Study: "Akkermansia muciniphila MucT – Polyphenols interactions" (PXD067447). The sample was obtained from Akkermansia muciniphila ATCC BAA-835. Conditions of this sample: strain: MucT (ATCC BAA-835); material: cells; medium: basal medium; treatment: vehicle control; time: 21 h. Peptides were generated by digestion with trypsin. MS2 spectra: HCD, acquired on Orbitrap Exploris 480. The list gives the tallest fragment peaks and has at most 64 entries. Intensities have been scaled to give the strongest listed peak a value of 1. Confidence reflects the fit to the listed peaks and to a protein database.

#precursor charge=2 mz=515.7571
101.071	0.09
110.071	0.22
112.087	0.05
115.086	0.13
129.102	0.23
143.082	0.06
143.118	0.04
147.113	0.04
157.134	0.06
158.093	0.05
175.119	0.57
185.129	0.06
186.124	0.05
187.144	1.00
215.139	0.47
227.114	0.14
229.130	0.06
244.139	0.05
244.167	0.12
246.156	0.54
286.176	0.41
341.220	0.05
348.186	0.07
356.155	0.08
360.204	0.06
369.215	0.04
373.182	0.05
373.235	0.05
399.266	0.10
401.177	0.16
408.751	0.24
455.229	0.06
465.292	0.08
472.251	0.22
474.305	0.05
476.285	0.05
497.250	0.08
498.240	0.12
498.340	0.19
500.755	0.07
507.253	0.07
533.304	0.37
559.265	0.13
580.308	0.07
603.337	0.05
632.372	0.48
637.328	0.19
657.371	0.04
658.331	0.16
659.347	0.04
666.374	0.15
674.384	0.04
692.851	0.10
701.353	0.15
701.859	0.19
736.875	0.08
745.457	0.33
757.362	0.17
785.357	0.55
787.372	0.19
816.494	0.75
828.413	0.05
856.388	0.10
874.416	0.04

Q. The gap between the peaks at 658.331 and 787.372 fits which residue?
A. The gap comes to 129.041. The residue that fits is glutamate (E), residue mass 129.043.

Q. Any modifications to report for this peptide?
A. No, there is none to report.

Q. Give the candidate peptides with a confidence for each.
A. SREWPEAR
Posterior probability: 0.99

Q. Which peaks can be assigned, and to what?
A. 112.087 is immonium R-NH3; 158.093 is y1-NH3; 175.119 is y1; 227.114 is b2-NH3; 229.130 is y2-NH3; 244.139 is b2; 246.156 is y2; 356.155 is b3-NH3; 373.182 is b3; 455.229 is y4-NH3; 472.251 is y4; 559.265 is b4; 658.331 is y5; 757.362 is a6; 785.357 is b6; 787.372 is y6; 856.388 is b7
Further peaks fit a co-eluting peptide: TLALVGKNSK, 2+, precursor 515.82. Ions: 147.113 is y1; 215.139 is b2; 286.176 is b3; 348.186 is y3; 476.285 is y4; 533.304 is y5; 632.372 is y6; 745.457 is y7; 816.494 is y8